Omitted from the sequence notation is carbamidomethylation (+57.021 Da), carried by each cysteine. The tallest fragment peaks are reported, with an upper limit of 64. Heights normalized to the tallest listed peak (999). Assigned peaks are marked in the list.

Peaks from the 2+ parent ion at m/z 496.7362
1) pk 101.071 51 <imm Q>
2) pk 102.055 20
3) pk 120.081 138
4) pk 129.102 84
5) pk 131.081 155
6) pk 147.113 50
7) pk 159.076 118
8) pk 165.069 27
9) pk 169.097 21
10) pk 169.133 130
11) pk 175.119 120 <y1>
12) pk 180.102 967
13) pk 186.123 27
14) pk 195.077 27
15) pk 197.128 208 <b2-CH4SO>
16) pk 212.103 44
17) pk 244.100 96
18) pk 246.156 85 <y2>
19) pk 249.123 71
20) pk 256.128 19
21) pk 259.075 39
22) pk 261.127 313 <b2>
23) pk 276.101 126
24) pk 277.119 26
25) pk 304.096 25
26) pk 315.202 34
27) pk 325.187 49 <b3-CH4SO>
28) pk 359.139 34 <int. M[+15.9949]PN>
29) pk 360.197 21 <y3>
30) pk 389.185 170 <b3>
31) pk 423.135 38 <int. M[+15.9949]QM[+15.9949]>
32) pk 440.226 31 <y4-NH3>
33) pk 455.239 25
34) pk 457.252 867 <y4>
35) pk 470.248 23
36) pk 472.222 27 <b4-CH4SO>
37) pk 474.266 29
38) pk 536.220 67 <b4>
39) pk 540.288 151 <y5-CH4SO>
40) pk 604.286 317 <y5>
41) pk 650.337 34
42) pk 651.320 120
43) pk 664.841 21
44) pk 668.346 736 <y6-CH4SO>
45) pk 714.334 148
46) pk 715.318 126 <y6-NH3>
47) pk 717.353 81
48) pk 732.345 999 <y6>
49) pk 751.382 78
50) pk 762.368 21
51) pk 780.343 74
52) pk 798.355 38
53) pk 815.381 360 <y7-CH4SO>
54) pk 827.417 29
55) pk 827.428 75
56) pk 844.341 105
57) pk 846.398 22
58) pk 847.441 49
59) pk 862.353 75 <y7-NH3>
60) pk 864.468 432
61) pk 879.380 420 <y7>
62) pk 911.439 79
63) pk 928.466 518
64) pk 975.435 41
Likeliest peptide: LM[+15.9949]QM[+15.9949]PNAR, near certain, 99%
PTMs: oxidation on M2 and oxidation on M4; Chemical formula: C39H69N13O13S2; Error: -0.1 ppm; Backbone bonds with an ion: 7 of 7; Observed mass: 991.458 Da

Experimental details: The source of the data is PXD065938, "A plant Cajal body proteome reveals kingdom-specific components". Sampled organism(s): Nicotiana benthamiana. Experimental condition: material: leaf nuclear fractions and isolated Cajal bodies; extract: fluorescence-activated sorted nuclei and particles, crosslink reversed; method: label-free, Orbitrap Exploris 480, top20 HCD; pooled peak list. Cleaved with trypsin. Fragment peaks have been charge-reduced to 1+ wherever their charge could be determined.